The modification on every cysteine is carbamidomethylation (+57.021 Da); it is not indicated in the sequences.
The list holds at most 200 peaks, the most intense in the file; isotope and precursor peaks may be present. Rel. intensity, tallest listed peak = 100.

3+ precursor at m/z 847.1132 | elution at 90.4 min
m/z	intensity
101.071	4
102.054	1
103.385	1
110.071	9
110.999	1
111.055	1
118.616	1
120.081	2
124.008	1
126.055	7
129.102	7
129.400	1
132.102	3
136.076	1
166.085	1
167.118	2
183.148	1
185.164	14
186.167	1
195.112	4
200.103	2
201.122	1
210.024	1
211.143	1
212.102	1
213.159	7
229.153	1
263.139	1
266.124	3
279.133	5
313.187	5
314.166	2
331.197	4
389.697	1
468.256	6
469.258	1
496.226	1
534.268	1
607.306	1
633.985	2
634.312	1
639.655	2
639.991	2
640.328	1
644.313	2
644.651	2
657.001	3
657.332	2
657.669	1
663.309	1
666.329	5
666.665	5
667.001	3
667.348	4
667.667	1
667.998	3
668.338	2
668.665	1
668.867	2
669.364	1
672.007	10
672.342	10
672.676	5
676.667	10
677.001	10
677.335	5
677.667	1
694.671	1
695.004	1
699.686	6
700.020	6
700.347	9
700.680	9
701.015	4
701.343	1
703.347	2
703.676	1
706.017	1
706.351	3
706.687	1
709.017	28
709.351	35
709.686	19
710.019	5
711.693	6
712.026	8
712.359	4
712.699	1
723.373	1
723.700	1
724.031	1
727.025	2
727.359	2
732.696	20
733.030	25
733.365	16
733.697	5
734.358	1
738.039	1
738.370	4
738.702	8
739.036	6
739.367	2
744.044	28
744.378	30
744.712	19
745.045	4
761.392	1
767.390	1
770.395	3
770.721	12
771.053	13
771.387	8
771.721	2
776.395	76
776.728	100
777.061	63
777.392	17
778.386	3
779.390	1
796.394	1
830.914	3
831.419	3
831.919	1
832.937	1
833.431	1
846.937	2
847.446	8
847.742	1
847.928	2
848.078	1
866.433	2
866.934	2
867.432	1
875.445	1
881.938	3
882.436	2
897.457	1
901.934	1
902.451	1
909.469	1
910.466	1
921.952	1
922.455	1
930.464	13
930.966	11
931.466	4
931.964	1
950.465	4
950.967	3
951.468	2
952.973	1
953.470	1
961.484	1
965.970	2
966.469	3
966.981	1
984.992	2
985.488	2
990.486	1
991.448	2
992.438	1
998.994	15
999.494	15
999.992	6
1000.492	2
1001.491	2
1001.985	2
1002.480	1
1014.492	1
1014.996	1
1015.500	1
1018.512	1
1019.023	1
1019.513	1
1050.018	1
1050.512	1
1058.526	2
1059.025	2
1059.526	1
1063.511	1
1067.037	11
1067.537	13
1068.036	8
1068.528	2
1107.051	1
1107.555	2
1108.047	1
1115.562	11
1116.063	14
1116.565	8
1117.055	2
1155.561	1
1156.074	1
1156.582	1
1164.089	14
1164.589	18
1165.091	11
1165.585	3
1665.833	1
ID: LVPPPNQEAQEAVTRLEAQHQAL, probability 0.99
PTMs: none
Elemental formula: C110H179N33O36
Precursor error: -0.5 ppm
Protein match: Plectin (PLEC, Q15149)
Organism: Homo sapiens
Observed mass: 2538.318 Da
Ion assignments: {"776.728": "y21^3+ iso1", "776.395": "y21^3+", "777.061": "y21^3+ iso2", "744.378": "y20^3+ iso1", "744.044": "y20^3+", "744.712": "y20^3+ iso2", "1164.589": "y21^2+ iso1", "777.392": "y21^3+ iso3", "1116.063": "y20^2+ iso1", "1164.089": "y21^2+", "185.164": "a2", "1067.537": "y19^2+ iso1", "1165.091": "y21^2+ iso2", "1067.037": "y19^2+", "1115.562": "y20^2+", "110.071": "H immonium", "1116.565": "y20^2+ iso2", "1068.036": "y19^2+ iso2", "213.159": "b2", "468.256": "y4", "313.187": "y3-H2O", "745.045": "y20^3+ iso3", "331.197": "y3", "667.348": "y6", "101.071": "Q immonium", "132.102": "y1", "1165.585": "y21^2+ iso3", "1059.025": "y19-NH3^2+ iso1", "1058.526": "y19-NH3^2+", "314.166": "y3-NH3", "668.867": "y12^2+", "1107.555": "y20-NH3^2+ iso1", "897.457": "y16^2+", "833.431": "y15^2+ iso1", "796.394": "y7", "1107.051": "y20-NH3^2+", "469.258": "y4 iso1", "961.484": "y17^2+", "832.937": "y15^2+", "1018.512": "y18^2+", "1059.526": "y19-NH3^2+ iso2", "663.309": "internal PPPNQE", "1108.047": "y20-NH3^2+ iso2", "669.364": "y12^2+ iso1", "953.470": "y17-NH3^2+ iso1", "389.697": "y7-H2O^2+", "952.973": "y17-NH3^2+", "186.167": "a2 iso1", "909.469": "y8", "102.054": "E immonium", "534.268": "internal PPPNQ"}

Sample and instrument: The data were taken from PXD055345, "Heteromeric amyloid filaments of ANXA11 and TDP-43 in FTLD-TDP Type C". Biological source: Homo sapiens. Sample details: material: prefrontal cortex, sarkosyl-insoluble filament extract; clinical group: FTLD-TDP type C; extract: sarkosyl-insoluble, chymotrypsin digest; fraction: 4. The proteins underwent chymotrypsin digestion. MS2 spectra: HCD, acquired on Q Exactive Plus.